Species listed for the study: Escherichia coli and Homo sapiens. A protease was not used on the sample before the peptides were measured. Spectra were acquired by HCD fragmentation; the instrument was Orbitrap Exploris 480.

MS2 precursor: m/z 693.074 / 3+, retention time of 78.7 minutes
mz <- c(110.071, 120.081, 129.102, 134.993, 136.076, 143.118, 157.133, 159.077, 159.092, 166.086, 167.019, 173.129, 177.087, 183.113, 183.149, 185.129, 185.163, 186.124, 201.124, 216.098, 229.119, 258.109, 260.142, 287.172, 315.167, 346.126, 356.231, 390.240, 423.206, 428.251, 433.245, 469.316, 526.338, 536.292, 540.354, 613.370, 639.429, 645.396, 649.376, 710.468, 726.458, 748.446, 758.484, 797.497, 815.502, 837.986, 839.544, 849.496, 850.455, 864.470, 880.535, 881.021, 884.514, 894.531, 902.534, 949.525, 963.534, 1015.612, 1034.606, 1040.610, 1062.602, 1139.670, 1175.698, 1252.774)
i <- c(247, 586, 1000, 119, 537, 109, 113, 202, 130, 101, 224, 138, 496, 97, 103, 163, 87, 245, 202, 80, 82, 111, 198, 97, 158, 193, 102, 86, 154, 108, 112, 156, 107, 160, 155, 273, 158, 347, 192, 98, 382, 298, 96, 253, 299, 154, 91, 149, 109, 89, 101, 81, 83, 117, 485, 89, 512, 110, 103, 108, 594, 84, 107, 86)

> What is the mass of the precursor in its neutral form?
The expression (m/z − 1.00728) × 3 evaluates to 2076.200 Da.

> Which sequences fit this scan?
MKYILVTGGVISGIGKGIIAS
Match confidence: 99%

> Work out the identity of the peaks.
ion	m/z
Y immonium	136.076
int. IA-CO	157.133
y(2)-H2O	159.077
int. VT-CO	173.129
y(2)	177.087
int. VT-H2O	183.113
int. IA	185.129
int. GK	186.124
int. VT	201.124
int. TGG	216.098
b(2)	260.142
int. VTGG	315.167
int. GIGK	356.231
int. YIL	390.240
b(3)	423.206
b(4)	536.292
y(7)	645.396
b(5)	649.376
b(6)	748.446
y(8)	758.484
y(9)-H2O	797.497
y(9)	815.502
b(17)++	837.986
b(7)	849.496
y(10)-H2O	884.514
b(18)++	894.531
y(10)	902.534
b(9)	963.534
y(11)	1015.612
a(10)	1034.606
b(10)	1062.602
b(11)	1175.698

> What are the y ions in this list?
y2, y7, y8, y9, y10 and y11.

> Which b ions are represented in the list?
b2, b3, b4, b5, b6, b7, b9, b10, b11, b17 and b18.

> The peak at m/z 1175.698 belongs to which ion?
That's b(11) at m/z 1175.698, in other words the first 11 residues (MKYILVTGGVI), charge 1+.

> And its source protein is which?
CTP synthase 1 (CTPS1, P17812, Homo sapiens), residues 1 to 21 (not unique: other genes encoding it, 1).